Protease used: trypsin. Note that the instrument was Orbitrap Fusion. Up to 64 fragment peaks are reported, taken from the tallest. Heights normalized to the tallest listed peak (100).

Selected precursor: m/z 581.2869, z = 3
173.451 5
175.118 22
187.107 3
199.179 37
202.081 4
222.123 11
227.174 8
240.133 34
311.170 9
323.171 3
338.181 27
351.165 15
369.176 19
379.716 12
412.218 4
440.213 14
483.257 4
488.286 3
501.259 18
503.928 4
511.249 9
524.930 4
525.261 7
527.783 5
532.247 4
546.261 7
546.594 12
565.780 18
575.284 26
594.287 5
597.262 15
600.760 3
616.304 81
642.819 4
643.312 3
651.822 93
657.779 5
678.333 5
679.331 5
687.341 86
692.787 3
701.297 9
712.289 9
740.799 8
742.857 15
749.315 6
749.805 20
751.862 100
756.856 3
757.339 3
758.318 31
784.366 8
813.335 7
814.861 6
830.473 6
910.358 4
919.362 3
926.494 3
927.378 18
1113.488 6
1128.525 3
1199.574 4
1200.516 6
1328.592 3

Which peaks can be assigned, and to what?
- y13++, 751.862
- y11++, 651.822
- y12++, 687.341
- y10++, 616.304
- b2, 240.133
- prec-H2O+++, 575.284
- y1, 175.118
- b3, 369.176
- y8++, 501.259
- y9++, 565.780
- b3-H2O, 351.165
- y13-H2O++, 742.857
- b4, 440.213
- y6++, 379.716
- b2-H2O, 222.123
- b5, 511.249
- b14++, 784.366
- y12-H2O++, 678.333
- b6-H2O, 594.287
- a4, 412.218
- y11-H2O++, 642.819
- a5, 483.257
- y4, 488.286
- y11-NH3++, 643.312

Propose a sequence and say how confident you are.
[Gln->pyro-Glu]-QKEAATENENRVVDR [99%]

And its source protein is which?
Trigger factor (tig, A0ABV1DEL1, Enterocloster hominis), residues 280 to 294.

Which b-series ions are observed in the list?
b2, b3, b4, b5 and b14.